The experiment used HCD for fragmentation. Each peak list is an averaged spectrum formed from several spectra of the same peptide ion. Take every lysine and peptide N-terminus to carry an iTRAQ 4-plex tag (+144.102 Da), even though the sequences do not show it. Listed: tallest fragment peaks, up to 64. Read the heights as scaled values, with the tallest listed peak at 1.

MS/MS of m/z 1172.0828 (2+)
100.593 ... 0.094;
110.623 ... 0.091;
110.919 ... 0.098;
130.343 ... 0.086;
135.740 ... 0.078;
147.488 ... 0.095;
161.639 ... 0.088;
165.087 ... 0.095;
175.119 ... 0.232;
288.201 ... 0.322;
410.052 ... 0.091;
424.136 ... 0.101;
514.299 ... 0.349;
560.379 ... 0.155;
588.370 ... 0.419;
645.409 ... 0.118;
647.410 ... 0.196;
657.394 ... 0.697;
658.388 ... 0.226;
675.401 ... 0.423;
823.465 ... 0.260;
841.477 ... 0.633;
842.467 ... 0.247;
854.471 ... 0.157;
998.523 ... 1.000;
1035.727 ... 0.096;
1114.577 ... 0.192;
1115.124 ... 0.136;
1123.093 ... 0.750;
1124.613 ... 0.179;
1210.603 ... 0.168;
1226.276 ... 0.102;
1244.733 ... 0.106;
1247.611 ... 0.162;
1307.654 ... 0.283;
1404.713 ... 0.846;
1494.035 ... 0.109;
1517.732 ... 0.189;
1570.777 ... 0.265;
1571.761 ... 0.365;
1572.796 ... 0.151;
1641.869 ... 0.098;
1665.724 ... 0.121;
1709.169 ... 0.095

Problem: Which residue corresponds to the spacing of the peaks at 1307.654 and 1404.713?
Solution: With a residue mass of 97.053, proline (P) matches the gap of 97.059.

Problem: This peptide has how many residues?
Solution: 20 residues in total.

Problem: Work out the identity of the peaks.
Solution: y1 at 175.119 | y2 at 288.201 | y4 at 514.299 | y8 at 854.471 | y10 at 998.523 | y12 at 1210.603 | y13 at 1307.654 | y14 at 1404.713 | b3 at 588.370 | b4 at 675.401 | y16-H3PO4 at 1570.777 | b4-H2O at 657.394 | b6-H3PO4 at 841.477 | a3 at 560.379 | a4 at 647.410 | precursor-H3PO4++ at 1123.093 | b4-H2O M+1 at 658.388 | b6-H3PO4 M+1 at 842.467 | y16-H3PO4 M+1 at 1571.761

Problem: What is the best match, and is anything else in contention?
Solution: GNKSPS(ph)PPPDGSPAATPEIR (99%)

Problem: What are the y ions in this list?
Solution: y1, y2, y4, y8, y10, y12, y13 and y14.

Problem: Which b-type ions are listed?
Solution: b3 and b4.

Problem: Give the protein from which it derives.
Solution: Myc box-dependent-interacting protein 1 (Bin1, O08539), residues 293 to 312.

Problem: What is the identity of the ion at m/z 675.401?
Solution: The peak at m/z 675.401 belongs to b4, i.e. the first 4 residues (GNKS), charge 1+.